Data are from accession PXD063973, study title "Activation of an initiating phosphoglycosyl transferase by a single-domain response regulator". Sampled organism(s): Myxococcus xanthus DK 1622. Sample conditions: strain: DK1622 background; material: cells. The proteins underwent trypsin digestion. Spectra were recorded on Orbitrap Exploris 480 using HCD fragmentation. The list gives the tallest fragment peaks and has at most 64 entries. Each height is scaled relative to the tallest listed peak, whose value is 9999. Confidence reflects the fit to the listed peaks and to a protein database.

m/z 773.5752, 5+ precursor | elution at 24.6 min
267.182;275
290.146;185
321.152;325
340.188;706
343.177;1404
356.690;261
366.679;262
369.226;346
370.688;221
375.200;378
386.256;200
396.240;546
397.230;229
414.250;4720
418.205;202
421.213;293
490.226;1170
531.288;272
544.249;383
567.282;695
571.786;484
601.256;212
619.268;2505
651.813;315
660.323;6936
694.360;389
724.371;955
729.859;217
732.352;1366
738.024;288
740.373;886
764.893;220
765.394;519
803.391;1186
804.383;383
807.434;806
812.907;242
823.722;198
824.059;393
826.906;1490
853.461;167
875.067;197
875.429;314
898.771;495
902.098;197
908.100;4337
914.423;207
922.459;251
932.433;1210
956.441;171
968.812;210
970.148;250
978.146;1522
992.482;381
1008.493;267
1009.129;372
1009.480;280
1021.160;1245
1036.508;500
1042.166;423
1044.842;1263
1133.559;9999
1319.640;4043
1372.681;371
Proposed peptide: SREGGGPVTDGETRPGVPMDESTRPGVPIEALEDEAR
ID confidence: 0.90
Modifications: none
Calculated mass: 3862.8392 Da
Intensity explained: 40%
Bonds covered: 17 of 36
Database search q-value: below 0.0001
Observed mass: 3862.840 Da
Ions assigned: {"321.152": "b7^2", "340.188": "internal PIE", "366.679": "y6^2", "370.688": "b8^2", "375.200": "y3", "421.213": "b9^2", "490.226": "y4", "544.249": "b6", "571.786": "y10^2", "601.256": "y5-H2O", "619.268": "y5", "732.352": "y6", "738.024": "y20^3", "740.373": "b8", "803.391": "y7", "823.722": "b24^3", "824.059": "b24^3 iso1", "826.906": "b17^2", "875.067": "b26^3", "875.429": "b18^2", "908.100": "b27^3", "914.423": "y8-H2O", "932.433": "y8", "956.441": "b10", "970.148": "y27^3", "978.146": "b29^3", "992.482": "y18^2", "1008.493": "y28^3", "1021.160": "b30^3", "1042.166": "y29^3", "1044.842": "b31^3"}